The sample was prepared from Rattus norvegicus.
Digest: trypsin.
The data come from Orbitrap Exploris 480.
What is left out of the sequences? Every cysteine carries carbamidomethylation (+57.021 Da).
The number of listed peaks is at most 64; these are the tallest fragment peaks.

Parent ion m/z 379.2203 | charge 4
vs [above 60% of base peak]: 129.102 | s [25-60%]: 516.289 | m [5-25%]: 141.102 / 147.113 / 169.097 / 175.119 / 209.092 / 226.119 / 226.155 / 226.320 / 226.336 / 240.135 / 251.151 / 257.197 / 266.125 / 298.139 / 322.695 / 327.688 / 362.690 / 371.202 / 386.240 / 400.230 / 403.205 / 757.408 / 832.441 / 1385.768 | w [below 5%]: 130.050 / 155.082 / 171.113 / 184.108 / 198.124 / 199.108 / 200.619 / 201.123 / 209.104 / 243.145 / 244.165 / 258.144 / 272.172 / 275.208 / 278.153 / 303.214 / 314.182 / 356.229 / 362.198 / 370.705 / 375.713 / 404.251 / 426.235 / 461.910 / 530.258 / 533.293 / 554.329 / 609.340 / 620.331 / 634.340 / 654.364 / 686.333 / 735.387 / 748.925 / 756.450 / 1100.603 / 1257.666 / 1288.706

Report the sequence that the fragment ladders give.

At charge 4+, a precursor m/z of 379.2203 gives a neutral mass of 1512.852 Da.

In the y series, reading runs from the C-terminus and begins at water plus a proton (19.018):
y1 147.113: +128.095 = K
y2 275.208: +128.095 = K
y3 404.251: +129.043 = E
y4 533.293: +129.042 = E
y5 634.340: +101.047 = T
y6 735.387: +101.047 = T
y7 832.441: +97.054 = P
y 1288.706: +456.265 = a gap, not read here
y 1385.768: +97.062 = P
Delta mass, final y ion to intact peptide (MH+): 128.09 = K

b series, read from the N-terminus, starting from a proton (1.007):
b2 226.155: +225.148 = a gap that may be K + P (this step gives no order)
b4 426.235: +200.080 = a gap that may be A + E (this step gives no order)
b5 554.329: +128.094 = K

Joining the ladders at b 554.329 and y 832.441: 128.10 = K

Sequence with mass gaps: KP(200.080 Da)KKPTTEEKK.

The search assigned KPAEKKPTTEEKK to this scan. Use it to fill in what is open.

- AE: calculated 200.080, observed 200.080
Calculated mass 1512.851 Da; observed 1512.852 Da.

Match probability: 0.99
Assignments:
y1-H2O: 129.102
y1: 147.113
b2: 226.155
y2-H2O: 257.197
y4-H2O^2: 258.144
y2: 275.208
y7^3: 278.153
y3-H2O: 386.240
y3: 404.251
b4: 426.235
y4: 533.293
b5: 554.329
y10^2: 609.340
b11^2: 620.331
y5: 634.340
y6: 735.387
y7: 832.441
y11: 1288.706
y12: 1385.768